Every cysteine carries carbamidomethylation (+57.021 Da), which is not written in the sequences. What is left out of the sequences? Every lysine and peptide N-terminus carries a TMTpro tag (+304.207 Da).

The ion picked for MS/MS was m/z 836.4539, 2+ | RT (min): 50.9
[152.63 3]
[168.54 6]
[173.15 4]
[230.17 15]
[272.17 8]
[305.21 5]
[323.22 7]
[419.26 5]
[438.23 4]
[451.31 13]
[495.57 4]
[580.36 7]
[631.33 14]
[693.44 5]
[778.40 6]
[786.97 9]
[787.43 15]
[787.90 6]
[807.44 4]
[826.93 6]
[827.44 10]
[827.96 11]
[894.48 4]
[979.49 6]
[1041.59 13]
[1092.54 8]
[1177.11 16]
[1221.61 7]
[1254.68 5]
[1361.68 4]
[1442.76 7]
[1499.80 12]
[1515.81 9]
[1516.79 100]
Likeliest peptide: GGPDFSNLEK
Confidence in the match: 99%
Could also be: none
Modified residues: only the fixed ones
Calculated mass: 1670.9125 Da
Mass error: -11.5 ppm
Bond coverage: 6 of 9
Order not fixed by the main ion series: G1-G2, P3-D4, S6-N7
Assigned peaks: 631.33 is b4 | 451.31 is y1 | 1041.59 is y6 | 827.96 is parent-NH3²⁺ | 1221.61 is b9 | 580.36 is y2 | 778.40 is b5 | 979.49 is b7 | 305.21 is tag ion | 419.26 is b2 | 693.44 is y3

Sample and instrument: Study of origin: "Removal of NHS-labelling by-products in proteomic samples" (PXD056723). Species listed for the study: Homo sapiens and Bos taurus. Recorded for this sample: strain: Expi293; material: cell line tryptic peptides; treatment: Tris quench. Digested with trypsin. Acquisition: HCD on Orbitrap Ascend.